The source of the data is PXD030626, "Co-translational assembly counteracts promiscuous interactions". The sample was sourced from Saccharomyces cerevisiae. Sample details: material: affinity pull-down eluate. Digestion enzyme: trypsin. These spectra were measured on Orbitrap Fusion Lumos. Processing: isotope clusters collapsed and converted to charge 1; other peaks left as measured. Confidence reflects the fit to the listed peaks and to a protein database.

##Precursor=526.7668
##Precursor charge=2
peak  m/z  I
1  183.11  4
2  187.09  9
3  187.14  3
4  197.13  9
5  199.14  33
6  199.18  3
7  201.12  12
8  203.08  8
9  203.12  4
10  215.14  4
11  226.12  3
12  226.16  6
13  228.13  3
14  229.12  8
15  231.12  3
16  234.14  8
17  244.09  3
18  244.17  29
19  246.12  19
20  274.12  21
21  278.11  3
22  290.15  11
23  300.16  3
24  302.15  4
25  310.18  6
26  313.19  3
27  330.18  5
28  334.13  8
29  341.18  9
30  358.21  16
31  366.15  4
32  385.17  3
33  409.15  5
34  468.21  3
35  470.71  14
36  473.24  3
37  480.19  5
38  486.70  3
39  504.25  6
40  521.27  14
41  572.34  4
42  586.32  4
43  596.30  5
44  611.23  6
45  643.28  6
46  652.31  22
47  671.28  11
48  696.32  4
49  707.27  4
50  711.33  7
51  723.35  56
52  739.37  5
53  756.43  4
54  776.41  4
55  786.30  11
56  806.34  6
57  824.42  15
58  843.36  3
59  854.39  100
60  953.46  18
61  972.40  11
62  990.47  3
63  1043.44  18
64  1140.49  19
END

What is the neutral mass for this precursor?
Neutral mass: 1051.519 Da; formula: (m/z − 1.00728) × 2.

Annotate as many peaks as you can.
y_2 +PK = 244.17; y_3 +N = 358.21; y_4 +Y = 521.27; y_5 +M = 652.31; y_6 +A = 723.35; y_7 +M = 854.39; y_8 +V = 953.46; b_2 +VV = 199.14; b_3 +M = 330.18; y_2-H2O = 226.16; y_3-NH3 = 341.18; y_4-NH3 = 504.25; int. MA = 203.08; int. VM-CO = 203.12; int. VM = 231.12; int. YN = 278.11; int. VMA = 302.15; int. MAM = 334.13; int. AMY = 366.15; int. MYN = 409.15; int. AMYN = 480.19

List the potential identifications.
- VVMAMYNPK | very high, 99%

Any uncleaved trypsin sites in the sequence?
No missed sites.